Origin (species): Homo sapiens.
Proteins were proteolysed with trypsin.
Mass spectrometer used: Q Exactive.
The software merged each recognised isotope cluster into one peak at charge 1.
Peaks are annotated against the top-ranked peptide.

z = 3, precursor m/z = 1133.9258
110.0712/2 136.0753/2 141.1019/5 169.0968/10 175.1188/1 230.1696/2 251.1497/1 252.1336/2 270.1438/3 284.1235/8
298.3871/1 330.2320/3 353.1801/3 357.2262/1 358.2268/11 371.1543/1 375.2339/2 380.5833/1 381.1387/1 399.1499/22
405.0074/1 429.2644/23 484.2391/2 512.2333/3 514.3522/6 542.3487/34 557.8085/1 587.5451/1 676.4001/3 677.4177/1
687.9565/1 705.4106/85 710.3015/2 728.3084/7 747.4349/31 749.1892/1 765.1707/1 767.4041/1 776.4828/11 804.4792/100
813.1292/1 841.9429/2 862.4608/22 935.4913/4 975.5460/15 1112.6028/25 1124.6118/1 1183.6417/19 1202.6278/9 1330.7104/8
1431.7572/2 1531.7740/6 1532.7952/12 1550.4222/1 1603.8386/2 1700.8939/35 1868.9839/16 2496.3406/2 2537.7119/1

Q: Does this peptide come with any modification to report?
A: Yes, it carries a TMT 6/10/11-plex tag on the N-terminus.

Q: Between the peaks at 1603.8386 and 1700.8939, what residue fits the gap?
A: For a gap of 97.0553, the match is proline (P), with residue mass 97.0528.

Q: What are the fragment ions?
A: {"110.0712": "imm. H", "136.0753": "imm. Y", "141.1019": "int. PA-CO", "169.0968": "int. PA", "175.1188": "y1", "230.1696": "intact tag", "251.1497": "int. HL", "252.1336": "int. PAT-H2O", "270.1438": "int. PAT", "284.1235": "int. PAD", "330.2320": "a1", "357.2262": "y3-H2O", "358.2268": "b1", "375.2339": "y3", "399.1499": "int. PADD", "429.2644": "b2", "512.2333": "int. PADDL", "514.3522": "a3", "542.3487": "b3", "676.4001": "y6", "677.4177": "a4", "705.4106": "b4", "747.4349": "y7", "776.4828": "a5", "804.4792": "b5", "841.9429": "y16-H2O++", "862.4608": "y8", "975.5460": "y9", "1112.6028": "y10", "1183.6417": "y11", "1202.6278": "b9", "1330.7104": "y12", "1431.7572": "y13", "1531.7740": "b12", "1532.7952": "y14", "1603.8386": "y15", "1700.8939": "y16", "1868.9839": "y18"}

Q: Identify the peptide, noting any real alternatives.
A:
1. [TMT6plex]-QAIYVPADDLTDPAPATTFAHLDATTVLSR | 99%

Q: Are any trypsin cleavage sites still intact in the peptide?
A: Missed sites: 0.